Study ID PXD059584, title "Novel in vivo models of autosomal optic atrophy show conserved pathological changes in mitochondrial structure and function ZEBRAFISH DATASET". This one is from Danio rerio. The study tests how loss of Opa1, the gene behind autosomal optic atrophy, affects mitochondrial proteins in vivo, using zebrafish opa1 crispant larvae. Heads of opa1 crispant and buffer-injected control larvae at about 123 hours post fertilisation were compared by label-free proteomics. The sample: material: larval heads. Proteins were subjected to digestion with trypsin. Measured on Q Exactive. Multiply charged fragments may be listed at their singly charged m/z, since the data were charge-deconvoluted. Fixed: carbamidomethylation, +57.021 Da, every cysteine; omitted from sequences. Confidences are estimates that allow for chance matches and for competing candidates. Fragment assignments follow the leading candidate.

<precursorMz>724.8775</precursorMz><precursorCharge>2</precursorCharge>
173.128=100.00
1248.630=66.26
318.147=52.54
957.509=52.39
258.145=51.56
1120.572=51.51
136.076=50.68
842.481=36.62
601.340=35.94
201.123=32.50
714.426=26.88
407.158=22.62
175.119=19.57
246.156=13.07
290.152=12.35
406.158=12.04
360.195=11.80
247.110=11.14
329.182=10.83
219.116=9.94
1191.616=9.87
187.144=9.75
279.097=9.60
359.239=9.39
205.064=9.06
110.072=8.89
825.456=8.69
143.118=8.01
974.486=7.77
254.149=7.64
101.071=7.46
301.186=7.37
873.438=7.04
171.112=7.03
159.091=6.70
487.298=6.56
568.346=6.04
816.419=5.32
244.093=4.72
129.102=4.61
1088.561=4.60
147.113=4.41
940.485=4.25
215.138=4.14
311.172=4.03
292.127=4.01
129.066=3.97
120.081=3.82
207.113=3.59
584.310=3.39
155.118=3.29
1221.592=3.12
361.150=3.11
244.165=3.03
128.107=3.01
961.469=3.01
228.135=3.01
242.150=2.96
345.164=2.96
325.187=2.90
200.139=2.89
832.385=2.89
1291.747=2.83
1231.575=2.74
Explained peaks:
175.119 y1 +R
246.156 y2 +A
359.239 y3 +L
487.298 y4 +Q
601.340 y5 +N
714.426 y6 +I
842.481 y7 +Q
957.509 y8 +D
1120.572 y9 +Y
1191.616 y10 +A
1248.630 y11 +G
201.123 b2 +SI
258.145 b3 +G
329.182 b4 +A
584.310 y5-NH3
825.456 y7-NH3
940.485 y8-NH3
311.172 b4-H2O
173.128 a2
301.186 a4
129.066 internal GA
143.118 internal IG-CO
171.112 internal IG
200.139 internal IN-CO
228.135 internal IN
242.150 internal QI
244.093 internal DQ
279.097 internal YD
292.127 internal GAY
407.158 internal YDQ
101.071 Imm-Q
136.076 Imm-Y
Candidate peptides:
#1 SIGAYDQINQLAR, probability 99%
Formula: C62H101N19O21
Calculated monoisotopic mass: 1447.7419 Da
Precursor mass error: -1.0 ppm
Cleavages seen: 11 of 12
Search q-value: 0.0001
Protein: Otospiralin (otos, A0A286Y9F3)
Position in protein: 56-68
Measured neutral mass: 1447.740 Da